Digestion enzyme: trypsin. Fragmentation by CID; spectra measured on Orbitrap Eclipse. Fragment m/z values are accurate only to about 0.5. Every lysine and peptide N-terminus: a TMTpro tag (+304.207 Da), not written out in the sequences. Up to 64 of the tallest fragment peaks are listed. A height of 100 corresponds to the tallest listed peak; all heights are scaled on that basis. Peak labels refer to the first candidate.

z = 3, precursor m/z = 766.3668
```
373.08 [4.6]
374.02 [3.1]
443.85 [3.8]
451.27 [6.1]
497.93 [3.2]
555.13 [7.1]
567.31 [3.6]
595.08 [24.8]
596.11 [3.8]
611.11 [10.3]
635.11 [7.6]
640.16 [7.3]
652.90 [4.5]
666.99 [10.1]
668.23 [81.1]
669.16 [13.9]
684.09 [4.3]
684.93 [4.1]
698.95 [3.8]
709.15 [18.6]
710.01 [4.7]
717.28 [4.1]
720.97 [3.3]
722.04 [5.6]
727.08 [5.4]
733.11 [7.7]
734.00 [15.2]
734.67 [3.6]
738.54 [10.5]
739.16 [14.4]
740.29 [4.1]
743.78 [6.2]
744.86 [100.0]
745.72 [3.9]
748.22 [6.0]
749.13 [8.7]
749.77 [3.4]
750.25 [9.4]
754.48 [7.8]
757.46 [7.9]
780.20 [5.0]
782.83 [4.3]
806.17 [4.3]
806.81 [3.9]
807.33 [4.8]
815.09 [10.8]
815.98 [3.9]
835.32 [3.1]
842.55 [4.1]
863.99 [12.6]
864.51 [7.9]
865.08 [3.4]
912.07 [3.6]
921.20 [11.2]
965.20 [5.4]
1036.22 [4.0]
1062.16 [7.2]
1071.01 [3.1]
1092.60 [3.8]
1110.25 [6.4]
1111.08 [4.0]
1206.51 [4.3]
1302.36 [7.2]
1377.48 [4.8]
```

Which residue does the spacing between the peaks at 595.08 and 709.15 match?
Observed 114.07, residue mass 114.04, matched to asparagine (N).

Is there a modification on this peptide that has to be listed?
Yes, record oxidation on M5.

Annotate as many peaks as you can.
595.08 y5; 709.15 y6; 780.20 y7; 1110.25 y10; 815.09 y14(2+); 555.13 b2; 668.23 b3; 750.25 b10-H2O(2+); 640.16 a3; 596.11 y5 M+1; 669.16 b3 M+1; 710.01 y6 M+1; 1111.08 y10 M+1

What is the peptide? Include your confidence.
SYIPM(ox)QFDNTANPDAHR
Match confidence: 0.99

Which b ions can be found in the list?
b2 and b3.

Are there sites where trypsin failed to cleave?
None were missed.